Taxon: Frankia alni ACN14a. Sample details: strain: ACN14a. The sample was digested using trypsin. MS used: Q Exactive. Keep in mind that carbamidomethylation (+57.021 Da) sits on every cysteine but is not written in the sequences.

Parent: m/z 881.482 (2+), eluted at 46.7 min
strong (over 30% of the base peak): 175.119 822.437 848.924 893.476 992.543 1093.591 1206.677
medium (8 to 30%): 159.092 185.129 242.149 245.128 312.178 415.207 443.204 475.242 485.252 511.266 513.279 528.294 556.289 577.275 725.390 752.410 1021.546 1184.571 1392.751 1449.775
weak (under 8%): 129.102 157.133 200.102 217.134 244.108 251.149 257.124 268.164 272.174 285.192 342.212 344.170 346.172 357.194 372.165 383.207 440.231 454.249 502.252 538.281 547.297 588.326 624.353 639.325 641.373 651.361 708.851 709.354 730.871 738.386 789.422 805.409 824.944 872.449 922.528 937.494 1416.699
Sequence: LAGAGWLTVAPHLYHR (prob. 99%)
Mods: none; Chemical formula: C83H124N24O19; Theoretical neutral mass: 1760.9475 Da; Share of listed intensity explained: 68%; Backbone bonds with an ion: 15 of 15; Protein match: Dienelactone hydrolase domain-containing protein (FRAAL2875, Q0RLT5); Species: Frankia alni; Residues the ladder does not order: none
Peak assignments: {"175.12": "y1", "312.18": "y2", "475.24": "y3", "588.33": "y4", "725.39": "y5", "822.44": "y6", "893.48": "y7", "992.54": "y8", "1093.59": "y9", "547.30": "y9²⁺", "1206.68": "y10", "1392.75": "y11", "1449.78": "y12", "789.42": "y14²⁺", "824.94": "y15²⁺", "185.13": "b2", "242.15": "b3", "556.29": "b6", "805.41": "y6-NH3", "538.28": "b6-H2O", "651.36": "b7-H2O", "752.41": "b8-H2O", "157.13": "a2", "528.29": "a6", "200.10": "int AGA", "244.11": "int GW", "251.15": "int HL", "257.12": "int AGAG", "268.16": "int VAP", "357.19": "int GWL", "372.17": "int GAGW", "511.27": "int PHLY", "159.09": "imm W"}